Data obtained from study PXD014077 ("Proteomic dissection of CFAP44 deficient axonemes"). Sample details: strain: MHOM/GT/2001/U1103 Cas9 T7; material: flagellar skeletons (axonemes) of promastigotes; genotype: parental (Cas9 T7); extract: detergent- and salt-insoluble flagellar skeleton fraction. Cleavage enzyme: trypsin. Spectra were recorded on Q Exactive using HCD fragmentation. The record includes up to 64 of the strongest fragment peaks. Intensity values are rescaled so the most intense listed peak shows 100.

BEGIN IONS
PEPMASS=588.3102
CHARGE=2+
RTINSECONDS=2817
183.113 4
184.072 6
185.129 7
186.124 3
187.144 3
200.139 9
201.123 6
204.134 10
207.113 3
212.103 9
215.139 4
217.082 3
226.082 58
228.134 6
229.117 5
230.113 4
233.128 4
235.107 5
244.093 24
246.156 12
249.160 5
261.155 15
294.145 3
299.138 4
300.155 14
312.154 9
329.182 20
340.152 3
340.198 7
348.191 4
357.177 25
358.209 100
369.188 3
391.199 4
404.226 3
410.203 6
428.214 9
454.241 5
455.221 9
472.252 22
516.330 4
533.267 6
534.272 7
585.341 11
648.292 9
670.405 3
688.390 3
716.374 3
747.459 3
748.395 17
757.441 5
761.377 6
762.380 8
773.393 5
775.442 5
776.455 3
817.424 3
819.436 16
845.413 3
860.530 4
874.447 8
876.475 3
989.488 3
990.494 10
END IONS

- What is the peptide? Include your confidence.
  (ac)-SNLAYINPGGK
Assignment confidence: high
Lower-ranked matches: none

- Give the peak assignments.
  {"int(LA)": 185.129, "y2-H2O": 186.124, "int(NL-CO)": 200.139, "y2": 204.134, "int(AY-CO)": 207.113, "int(NP)": 212.103, "b2-H2O": 226.082, "int(NL)": 228.134, "int(AY)": 235.107, "b2": 244.093, "y3": 261.155, "a3": 329.182, "b3-NH3": 340.152, "y4-H2O": 340.198, "int(LAY)": 348.191, "b3": 357.177, "y4": 358.209, "int(YIN)": 391.199, "b4-H2O": 410.203, "b4": 428.214, "y5-NH3": 455.221, "y5": 472.252, "y6": 585.341, "y7": 748.395, "y8": 819.436}

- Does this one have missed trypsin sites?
  It has none.

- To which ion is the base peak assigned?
  The peak at m/z 358.209 is y4: the last 4 residues (PGGK), charge 1+.

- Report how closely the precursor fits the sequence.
  m/z calculated: 588.3064. Resulting error: +6.5 ppm.

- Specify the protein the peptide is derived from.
  Chaperonin TCP20 (LMXM_13_1660, E9APJ0), residues 2 to 12.